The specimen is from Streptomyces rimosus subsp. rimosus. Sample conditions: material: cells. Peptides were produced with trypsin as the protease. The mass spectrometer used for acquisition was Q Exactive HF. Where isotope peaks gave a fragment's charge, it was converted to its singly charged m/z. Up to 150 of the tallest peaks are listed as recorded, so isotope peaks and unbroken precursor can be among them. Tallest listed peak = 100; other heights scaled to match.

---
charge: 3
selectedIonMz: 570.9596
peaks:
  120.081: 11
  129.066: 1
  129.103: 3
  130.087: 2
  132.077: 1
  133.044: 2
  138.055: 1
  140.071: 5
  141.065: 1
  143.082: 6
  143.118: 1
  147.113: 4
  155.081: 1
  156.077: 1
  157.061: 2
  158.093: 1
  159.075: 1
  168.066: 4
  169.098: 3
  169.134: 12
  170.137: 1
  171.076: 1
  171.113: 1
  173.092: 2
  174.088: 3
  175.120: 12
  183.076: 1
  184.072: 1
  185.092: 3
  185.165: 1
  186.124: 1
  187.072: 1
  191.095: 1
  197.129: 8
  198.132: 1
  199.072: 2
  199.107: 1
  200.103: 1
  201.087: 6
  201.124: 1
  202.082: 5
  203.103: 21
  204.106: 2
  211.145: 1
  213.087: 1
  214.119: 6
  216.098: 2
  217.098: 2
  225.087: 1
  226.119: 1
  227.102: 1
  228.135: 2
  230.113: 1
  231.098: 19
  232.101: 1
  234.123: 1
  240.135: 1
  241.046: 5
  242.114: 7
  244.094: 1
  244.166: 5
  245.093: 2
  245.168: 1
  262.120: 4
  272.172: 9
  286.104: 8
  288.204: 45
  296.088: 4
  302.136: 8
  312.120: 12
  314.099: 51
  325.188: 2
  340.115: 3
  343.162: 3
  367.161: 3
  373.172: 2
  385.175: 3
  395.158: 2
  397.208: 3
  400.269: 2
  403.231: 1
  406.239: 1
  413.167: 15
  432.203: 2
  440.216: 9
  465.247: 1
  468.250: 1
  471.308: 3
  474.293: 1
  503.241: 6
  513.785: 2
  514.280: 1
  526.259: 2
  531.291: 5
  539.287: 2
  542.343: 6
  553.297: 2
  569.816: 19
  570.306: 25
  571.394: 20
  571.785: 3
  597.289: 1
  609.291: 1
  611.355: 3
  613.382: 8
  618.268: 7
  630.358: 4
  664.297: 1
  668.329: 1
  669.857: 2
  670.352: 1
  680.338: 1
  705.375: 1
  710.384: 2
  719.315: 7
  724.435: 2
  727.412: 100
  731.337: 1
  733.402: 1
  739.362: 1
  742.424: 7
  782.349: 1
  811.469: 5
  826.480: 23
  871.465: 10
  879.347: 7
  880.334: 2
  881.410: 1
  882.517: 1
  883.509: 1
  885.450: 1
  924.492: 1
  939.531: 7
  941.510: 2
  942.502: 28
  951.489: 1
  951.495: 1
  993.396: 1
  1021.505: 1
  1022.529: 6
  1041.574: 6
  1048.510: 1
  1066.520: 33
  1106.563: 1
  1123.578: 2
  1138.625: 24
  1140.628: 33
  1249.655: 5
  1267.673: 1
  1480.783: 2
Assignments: y1 +R (175.120) | y2 +P (272.172) | y3 +K (400.269) | y4 +A (471.308) | y5 +A (542.343) | y6 +A (613.382) | y7 +E (742.424) | y8 +E (871.465) | y9 +A (942.502) | y10 +V (1041.574) | y11 +P (1138.625) | y12 +E (1267.673) | y13++ +A (669.857) | y14++ +A (705.375) | y15 +A (1480.783) | b2 +TE (231.098) | b3 +A (302.136) | b4 +A (373.172) | y1-NH3 (158.093) | y9-H2O (924.492) | y12-H2O (1249.655) | b2-H2O (213.087) | a2 (203.103) | int AAA (214.119) | int EAAA (343.162) | int AEPV (397.208) | int PVAEEA (597.289) | a2 isotope (204.106) | b2 isotope (232.101)
Peptide call: TEAAAEPVAEEAAAKPR (prob. 99%)
Modifications: none | Formula: C72H119N21O27 | Monoisotopic mass: 1709.8584 Da | Explained intensity: 23% | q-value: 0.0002 | Organism: Streptomyces rimosus | Observed mass: 1709.857 Da